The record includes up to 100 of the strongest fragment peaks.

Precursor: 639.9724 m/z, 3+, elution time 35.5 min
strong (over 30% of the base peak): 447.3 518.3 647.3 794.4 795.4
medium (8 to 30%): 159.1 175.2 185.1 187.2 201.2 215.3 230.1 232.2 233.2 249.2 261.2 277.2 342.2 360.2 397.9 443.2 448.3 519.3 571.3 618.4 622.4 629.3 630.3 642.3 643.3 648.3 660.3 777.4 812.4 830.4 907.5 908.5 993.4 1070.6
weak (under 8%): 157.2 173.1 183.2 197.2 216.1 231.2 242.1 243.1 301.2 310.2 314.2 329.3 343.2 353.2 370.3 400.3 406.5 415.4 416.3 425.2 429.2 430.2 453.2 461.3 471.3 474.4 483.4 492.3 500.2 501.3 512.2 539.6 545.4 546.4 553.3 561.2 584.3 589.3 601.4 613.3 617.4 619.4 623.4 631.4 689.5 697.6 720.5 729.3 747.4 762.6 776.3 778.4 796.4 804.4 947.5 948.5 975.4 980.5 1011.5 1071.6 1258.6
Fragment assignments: 175.2 = y(1) +R; 232.2 = y(2) +G; 447.3 = y(4) +SQ; 518.3 = y(5) +A; 647.3 = y(6) +E; 794.4 = y(7) +F; 397.9 = y(7)++; 907.5 = y(8) +L; 1070.6 = y(9) +Y; 1258.6 = y(11) +ST; 261.2 = b(2) +EM; 461.3 = b(4) +VT; 589.3 = b(5) +Q; 660.3 = b(6) +A; 747.4 = b(7) +S; 1011.5 = b(9) +TY; 157.2 = y(1)-H2O; 429.2 = y(4)-H2O; 430.2 = y(4)-NH3; 629.3 = y(6)-H2O; 777.4 = y(7)-NH3; 443.2 = b(4)-H2O; 571.3 = b(5)-H2O; 642.3 = b(6)-H2O; 830.4 = b(8)-H2O; 993.4 = b(9)-H2O; 233.2 = a(2); 342.2 = b(3)-H2O or y(3)-H2O; 360.2 = y(3) or b(3); 448.3 = y(4) M+1; 519.3 = y(5) M+1; 648.3 = y(6) M+1; 778.4 = y(7)-NH3 M+1; 795.4 = y(7) M+1; 908.5 = y(8) M+1; 1071.6 = y(9) M+1
Best match: EMVTQASTYLFEASQGR
P(correct): 99%
Modifications: none
Elemental formula: C82H128N22O29S
Calculated monoisotopic mass: 1916.8938 Da
Error: +0.8 ppm
Backbone bonds with an ion: 13 of 16
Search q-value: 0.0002
Precursor neutral mass: 1916.895 Da

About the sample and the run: Organism(s): Mus musculus. enzyme=trypsin. These are HCD spectra acquired on Orbitrap Fusion Lumos. Low-resolution MS/MS; allow 0.5 m/z on fragment masses.